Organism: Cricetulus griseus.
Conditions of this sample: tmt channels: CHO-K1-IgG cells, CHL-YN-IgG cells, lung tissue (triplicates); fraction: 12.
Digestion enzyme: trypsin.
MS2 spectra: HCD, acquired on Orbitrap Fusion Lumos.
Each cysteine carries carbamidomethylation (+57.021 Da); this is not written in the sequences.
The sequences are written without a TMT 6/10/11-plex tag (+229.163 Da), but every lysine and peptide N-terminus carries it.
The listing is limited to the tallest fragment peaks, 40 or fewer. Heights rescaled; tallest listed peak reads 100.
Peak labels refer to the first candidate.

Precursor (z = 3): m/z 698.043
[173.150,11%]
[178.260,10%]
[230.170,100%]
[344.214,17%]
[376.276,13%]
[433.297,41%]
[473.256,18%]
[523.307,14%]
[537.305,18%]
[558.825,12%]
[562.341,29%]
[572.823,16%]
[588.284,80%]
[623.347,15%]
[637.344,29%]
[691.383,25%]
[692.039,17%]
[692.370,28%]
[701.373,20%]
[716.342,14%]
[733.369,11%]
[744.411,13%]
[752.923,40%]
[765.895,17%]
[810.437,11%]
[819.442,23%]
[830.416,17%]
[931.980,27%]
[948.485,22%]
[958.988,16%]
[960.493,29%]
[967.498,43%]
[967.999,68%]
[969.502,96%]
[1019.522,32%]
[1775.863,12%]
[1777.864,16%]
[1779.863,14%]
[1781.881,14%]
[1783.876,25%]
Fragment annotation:
ion	m/z
cleaved tag	230.170
b1+	344.214
y1+	376.276
y2+	433.297
b2+	473.256
b5++	537.305
y3+	562.341
b6++	572.823
b3+	588.284
b7++	637.344
y4+	691.383
precursor-H2O+++	692.039
precursor-NH3+++	692.370
b8++	701.373
b4+	716.342
y9-NH3++	744.411
y9++	752.923
b9++	765.895
y10++	810.437
y5+	819.442
b10++	830.416
y6+	948.485
y7+	1019.522
Peptide: NEDQKAEQEEGK, very strong
Molecular formula: C79[13C]12H149N20[15N]3O32 | Matched intensity: 60% | Measured neutral mass: 2091.107 Da | Residues the ladder does not order: none